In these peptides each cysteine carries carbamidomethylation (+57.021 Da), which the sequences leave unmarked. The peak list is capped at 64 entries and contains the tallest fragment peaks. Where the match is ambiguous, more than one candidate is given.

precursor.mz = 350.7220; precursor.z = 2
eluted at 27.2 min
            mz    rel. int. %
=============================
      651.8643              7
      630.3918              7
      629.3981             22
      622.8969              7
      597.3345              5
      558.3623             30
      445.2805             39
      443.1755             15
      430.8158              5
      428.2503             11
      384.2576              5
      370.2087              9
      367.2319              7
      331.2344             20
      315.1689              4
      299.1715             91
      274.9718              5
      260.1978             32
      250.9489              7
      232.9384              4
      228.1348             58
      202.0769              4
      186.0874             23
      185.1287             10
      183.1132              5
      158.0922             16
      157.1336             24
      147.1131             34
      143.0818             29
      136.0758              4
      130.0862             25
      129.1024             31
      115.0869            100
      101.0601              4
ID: AALNALK 99%
PTMs: none; Theoretical neutral mass: 699.4279 Da; Error: +2.2 ppm; Bond coverage: 6 of 6; Precursor neutral mass: 699.429 Da
Peak labels: 115.0869 (a(2)) | 129.1024 (y(1)-H2O) | 130.0862 (y(1)-NH3) | 143.0818 (b(2)) | 147.1131 (y(1)) | 157.1336 (AL-CO internal) | 158.0922 (NA-CO internal) | 185.1287 (AL internal) | 186.0874 (NA internal) | 228.1348 (LN internal) | 260.1978 (y(2)) | 299.1715 (ALN internal) | 331.2344 (y(3)) | 370.2087 (b(4)) | 428.2503 (y(4)-NH3) | 445.2805 (y(4)) | 558.3623 (y(5)) | 629.3981 (y(6))

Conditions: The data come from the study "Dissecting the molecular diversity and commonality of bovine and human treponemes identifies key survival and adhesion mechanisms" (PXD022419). Sample details: material: cell pellet. For digestion, trypsin was used. Acquisition was done on Q Exactive.